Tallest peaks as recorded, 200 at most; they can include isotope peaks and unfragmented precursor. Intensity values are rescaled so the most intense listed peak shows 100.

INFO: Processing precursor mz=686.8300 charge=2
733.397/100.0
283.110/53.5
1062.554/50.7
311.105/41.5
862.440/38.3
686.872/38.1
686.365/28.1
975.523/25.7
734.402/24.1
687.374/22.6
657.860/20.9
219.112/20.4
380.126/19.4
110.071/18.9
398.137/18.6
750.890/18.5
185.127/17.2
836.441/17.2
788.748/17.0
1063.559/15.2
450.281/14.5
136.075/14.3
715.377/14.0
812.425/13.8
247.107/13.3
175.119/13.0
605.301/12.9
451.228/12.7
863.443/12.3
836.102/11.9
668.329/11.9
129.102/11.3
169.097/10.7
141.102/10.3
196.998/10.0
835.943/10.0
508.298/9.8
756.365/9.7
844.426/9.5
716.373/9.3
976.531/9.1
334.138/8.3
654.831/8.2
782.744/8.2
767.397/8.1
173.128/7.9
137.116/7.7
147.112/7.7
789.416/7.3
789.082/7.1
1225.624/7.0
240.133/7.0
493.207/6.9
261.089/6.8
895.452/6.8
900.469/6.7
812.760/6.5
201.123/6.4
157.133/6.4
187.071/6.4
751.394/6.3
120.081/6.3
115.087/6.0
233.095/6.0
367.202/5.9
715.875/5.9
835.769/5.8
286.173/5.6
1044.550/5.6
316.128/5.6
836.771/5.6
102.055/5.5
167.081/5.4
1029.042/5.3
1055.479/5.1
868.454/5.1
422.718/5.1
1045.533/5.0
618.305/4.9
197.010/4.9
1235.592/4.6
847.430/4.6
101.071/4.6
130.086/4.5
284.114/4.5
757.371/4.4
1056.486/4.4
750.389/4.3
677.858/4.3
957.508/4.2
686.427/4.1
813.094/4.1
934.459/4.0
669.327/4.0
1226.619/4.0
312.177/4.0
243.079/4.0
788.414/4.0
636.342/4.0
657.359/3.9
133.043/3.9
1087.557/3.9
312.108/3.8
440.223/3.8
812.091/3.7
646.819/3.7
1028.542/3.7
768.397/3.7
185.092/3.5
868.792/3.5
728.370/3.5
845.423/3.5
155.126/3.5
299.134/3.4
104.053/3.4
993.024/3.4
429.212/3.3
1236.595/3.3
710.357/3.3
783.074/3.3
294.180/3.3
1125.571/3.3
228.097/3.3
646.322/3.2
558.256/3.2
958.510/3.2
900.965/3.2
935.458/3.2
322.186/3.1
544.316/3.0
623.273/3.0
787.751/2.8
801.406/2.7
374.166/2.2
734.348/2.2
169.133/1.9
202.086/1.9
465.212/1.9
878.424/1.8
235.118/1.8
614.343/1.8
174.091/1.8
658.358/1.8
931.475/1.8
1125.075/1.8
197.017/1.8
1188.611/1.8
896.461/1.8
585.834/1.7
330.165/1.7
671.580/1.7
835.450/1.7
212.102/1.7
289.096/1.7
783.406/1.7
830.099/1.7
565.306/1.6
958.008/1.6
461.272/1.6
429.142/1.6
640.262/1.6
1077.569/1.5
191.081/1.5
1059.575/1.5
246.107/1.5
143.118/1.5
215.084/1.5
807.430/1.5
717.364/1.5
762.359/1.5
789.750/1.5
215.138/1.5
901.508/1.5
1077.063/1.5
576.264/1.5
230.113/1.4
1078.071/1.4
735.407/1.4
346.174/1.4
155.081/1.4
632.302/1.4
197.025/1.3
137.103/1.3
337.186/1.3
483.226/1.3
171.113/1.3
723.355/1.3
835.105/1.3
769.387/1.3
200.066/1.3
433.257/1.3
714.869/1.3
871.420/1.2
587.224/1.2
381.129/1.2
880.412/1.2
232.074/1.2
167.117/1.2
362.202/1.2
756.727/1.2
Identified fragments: 147.112 = y1, 294.180 = y2, 450.281 = y3, 565.306 = y4, 636.342 = y5, 733.397 = y6, 367.202 = y6(2+), 862.440 = y7, 975.523 = y8, 1062.554 = y9, 1225.624 = y10, 311.105 = b2, 398.137 = b3, 640.262 = b5, 129.102 = y1-H2O, 130.086 = y1-NH3, 433.257 = y3-NH3, 844.426 = y7-H2O, 422.718 = y7-H2O(2+), 957.508 = y8-H2O, 1044.550 = y9-H2O, 1045.533 = y9-NH3, 247.107 = b2-CH4SO, 334.138 = b3-CH4SO, 380.126 = b3-H2O, 493.207 = b4-H2O, 576.264 = b5-CH4SO, 283.110 = a2, 654.831 = prec-CH4SO(2+), 141.102 = internal-PA-CO, 169.097 = internal-PA, 173.128 = internal-SI-CO, 187.071 = internal-AD, 201.123 = internal-SI, 330.165 = internal-SIE, 440.223 = internal-PADR, 102.055 = imm(E), 104.053 = imm(M), 120.081 = imm(F), 136.075 = imm(Y), 284.114 = a2 M+1, 312.108 = b2 M+1, 381.129 = b3-H2O M+1, 734.402 = y6 M+1, 735.407 = y6 M+2, 845.423 = y7-H2O M+1, 863.443 = y7 M+1, 958.510 = y8-H2O M+1, 976.531 = y8 M+1, 1063.559 = y9 M+1, 1226.619 = y10 M+1
Call: M(ox)YSIEPADRFK [secure, 99%]
Mods: oxidation on M1
Chemical formula: C61H93N15O19S
Precursor error: -2.8 ppm
Backbone bonds with an ion: 10 of 10
From protein: Ubiquitin-like modifier-activating enzyme 6 (UBA6, A0AVT1)
Location: 872-882
Observed mass: 1371.645 Da
Residues the ladder does not order: none

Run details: Sample from Homo sapiens. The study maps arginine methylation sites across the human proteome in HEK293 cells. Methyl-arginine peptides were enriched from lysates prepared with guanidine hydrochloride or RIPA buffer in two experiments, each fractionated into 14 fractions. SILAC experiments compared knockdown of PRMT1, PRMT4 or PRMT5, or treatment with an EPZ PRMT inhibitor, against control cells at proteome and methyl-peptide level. Sample details: strain: HEK293; material: cells; extract: total proteome; method: SILAC labelling; fraction: 02. Digested with trypsin. For these spectra the fragmentation method was HCD.